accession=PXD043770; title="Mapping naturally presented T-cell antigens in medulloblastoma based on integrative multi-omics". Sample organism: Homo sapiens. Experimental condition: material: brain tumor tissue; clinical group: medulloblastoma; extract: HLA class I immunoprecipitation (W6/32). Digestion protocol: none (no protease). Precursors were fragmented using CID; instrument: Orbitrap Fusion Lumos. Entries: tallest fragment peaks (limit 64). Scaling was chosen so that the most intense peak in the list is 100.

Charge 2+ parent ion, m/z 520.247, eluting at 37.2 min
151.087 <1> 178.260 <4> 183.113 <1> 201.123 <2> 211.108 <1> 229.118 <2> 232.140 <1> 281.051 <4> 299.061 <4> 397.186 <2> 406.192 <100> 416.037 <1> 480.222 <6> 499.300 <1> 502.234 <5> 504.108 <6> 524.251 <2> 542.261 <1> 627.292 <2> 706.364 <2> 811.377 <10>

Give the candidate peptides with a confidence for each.
EVPSFTM[+15.9949]GR, 99%

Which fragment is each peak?
y2 = 232.140, y4 = 480.222, y5 = 627.292, y7 = 811.377, y7^2+ = 406.192, b2 = 229.118, y7-H2O^2+ = 397.186, b2-H2O = 211.108, b5-H2O = 542.261, a2 = 201.123

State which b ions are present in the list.
b2.

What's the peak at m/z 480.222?
For m/z 480.222, the assignment is y4: the last 4 residues (TMGR), charge 1+.

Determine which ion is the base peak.
The ion y7^2+ gives the peak at m/z 406.192; it corresponds to the last 7 residues (PSFTMGR), charge 2+.